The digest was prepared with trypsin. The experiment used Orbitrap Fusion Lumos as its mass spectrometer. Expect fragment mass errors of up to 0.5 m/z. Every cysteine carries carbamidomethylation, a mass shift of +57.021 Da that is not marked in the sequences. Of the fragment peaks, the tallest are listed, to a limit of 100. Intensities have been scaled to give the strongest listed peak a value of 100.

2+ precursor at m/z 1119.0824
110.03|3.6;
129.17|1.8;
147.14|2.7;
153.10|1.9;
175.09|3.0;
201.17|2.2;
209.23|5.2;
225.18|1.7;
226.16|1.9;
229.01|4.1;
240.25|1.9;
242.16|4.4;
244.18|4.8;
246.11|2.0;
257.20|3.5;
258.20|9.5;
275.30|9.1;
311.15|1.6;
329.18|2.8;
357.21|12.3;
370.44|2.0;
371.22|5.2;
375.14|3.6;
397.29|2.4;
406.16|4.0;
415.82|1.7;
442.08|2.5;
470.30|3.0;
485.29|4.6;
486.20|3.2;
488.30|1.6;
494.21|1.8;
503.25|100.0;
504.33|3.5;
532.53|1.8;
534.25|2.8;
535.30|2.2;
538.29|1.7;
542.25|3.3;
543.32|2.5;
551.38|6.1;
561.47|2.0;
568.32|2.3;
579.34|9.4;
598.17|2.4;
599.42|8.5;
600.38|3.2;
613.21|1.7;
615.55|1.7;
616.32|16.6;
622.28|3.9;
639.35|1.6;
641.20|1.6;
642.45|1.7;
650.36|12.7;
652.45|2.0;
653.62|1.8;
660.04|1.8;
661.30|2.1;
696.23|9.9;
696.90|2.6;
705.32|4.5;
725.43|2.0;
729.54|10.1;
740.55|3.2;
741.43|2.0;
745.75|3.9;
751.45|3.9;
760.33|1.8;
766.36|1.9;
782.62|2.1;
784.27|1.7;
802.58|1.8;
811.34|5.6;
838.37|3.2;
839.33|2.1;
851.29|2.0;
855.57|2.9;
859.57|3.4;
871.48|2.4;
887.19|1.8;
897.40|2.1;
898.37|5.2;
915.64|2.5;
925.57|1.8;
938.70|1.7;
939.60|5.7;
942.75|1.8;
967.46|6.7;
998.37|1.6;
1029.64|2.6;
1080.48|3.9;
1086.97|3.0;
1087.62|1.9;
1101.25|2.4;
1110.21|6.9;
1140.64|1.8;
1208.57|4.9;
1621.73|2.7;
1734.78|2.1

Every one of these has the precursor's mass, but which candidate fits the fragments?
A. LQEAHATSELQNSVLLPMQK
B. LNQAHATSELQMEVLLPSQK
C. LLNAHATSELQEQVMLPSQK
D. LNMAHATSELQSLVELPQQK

Option A. b and y ions that find a matching peak: 24 for A, 5 for B, 5 for C and 5 for D.

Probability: 99%
Ions assigned: [(110.03, "imm. H"), (147.14, "y1"), (225.18, "b2-NH3"), (242.16, "b2"), (257.20, "y2-H2O"), (258.20, "y2-NH3"), (275.30, "y2"), (371.22, "b3"), (406.16, "y3"), (485.29, "y4-H2O"), (503.25, "y4"), (504.33, "y4 isotope"), (551.38, "a5"), (579.34, "b5"), (599.42, "y5-NH3"), (600.38, "y5-NH3 isotope"), (616.32, "y5"), (622.28, "a6"), (650.36, "b6"), (729.54, "y6"), (751.45, "b7"), (838.37, "b8"), (839.33, "b8 isotope"), (915.64, "y8"), (939.60, "a9"), (967.46, "b9"), (1029.64, "y9"), (1080.48, "b10"), (1110.21, "prec-H2O 2+"), (1208.57, "b11"), (1621.73, "b15"), (1734.78, "b16")]